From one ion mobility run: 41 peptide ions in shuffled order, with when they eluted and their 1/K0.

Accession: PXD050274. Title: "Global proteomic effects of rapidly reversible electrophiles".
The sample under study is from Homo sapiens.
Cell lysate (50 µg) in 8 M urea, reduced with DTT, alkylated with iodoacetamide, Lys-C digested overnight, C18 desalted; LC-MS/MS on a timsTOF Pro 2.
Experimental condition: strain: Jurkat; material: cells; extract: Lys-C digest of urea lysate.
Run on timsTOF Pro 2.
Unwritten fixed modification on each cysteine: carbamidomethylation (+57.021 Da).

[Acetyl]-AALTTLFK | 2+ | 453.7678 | 48.0 min | 0.785
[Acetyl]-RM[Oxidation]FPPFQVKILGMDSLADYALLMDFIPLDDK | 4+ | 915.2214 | 49.9 min | 0.992
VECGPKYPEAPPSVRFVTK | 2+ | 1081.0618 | 27.8 min | 1.196
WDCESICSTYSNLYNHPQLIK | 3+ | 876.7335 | 37.3 min | 0.998
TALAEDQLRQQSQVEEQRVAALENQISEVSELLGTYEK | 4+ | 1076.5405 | 50.6 min | 0.952
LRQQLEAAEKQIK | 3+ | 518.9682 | 21.4 min | 0.824
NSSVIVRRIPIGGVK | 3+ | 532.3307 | 25.9 min | 0.824
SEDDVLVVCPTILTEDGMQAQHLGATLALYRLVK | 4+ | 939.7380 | 49.0 min | 1.116
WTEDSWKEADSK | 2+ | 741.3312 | 23.7 min | 0.994
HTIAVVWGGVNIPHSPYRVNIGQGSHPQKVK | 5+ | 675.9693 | 30.9 min | 0.971
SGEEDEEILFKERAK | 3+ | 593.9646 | 24.9 min | 0.833
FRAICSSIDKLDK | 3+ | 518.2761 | 25.1 min | 0.831
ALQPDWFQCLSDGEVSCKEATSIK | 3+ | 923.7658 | 39.3 min | 1.106
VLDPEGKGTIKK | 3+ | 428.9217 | 16.0 min | 0.709
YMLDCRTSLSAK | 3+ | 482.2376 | 24.8 min | 0.786
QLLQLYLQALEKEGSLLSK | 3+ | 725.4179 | 50.2 min | 0.886
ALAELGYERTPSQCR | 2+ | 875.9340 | 27.6 min | 1.114
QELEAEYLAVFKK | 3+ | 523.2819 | 36.0 min | 0.801
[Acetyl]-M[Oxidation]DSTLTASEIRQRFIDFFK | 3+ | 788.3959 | 48.0 min | 0.998
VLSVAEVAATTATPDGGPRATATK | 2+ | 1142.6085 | 30.5 min | 1.271
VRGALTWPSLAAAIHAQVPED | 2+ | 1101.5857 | 42.2 min | 1.212
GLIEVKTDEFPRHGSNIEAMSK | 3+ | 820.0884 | 28.2 min | 0.973
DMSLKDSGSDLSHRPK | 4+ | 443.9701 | 19.5 min | 0.714
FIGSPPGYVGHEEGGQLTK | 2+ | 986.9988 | 27.1 min | 1.149
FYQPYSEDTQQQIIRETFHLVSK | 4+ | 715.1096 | 40.9 min | 0.888
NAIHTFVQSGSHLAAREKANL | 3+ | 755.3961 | 28.8 min | 0.999
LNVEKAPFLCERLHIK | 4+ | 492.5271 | 30.2 min | 0.725
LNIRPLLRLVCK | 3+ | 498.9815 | 36.6 min | 0.791
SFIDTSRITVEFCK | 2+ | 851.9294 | 36.4 min | 1.090
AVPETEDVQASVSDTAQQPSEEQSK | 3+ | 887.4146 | 25.6 min | 0.974
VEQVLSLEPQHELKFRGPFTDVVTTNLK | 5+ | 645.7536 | 38.3 min | 0.914
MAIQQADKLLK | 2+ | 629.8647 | 27.9 min | 0.975
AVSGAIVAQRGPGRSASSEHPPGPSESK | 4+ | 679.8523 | 18.8 min | 0.901
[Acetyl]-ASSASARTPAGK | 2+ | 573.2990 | 14.6 min | 0.869
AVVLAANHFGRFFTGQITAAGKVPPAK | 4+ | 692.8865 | 34.5 min | 0.997
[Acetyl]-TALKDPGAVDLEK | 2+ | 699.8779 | 36.2 min | 1.020
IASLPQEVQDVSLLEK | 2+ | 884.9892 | 39.8 min | 1.109
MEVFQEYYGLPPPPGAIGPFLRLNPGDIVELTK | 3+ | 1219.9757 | 53.0 min | 1.142
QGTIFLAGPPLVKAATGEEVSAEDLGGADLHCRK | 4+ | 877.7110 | 35.1 min | 1.065
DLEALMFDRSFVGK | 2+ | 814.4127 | 41.9 min | 1.081
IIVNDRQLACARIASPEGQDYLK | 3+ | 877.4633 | 30.8 min | 1.041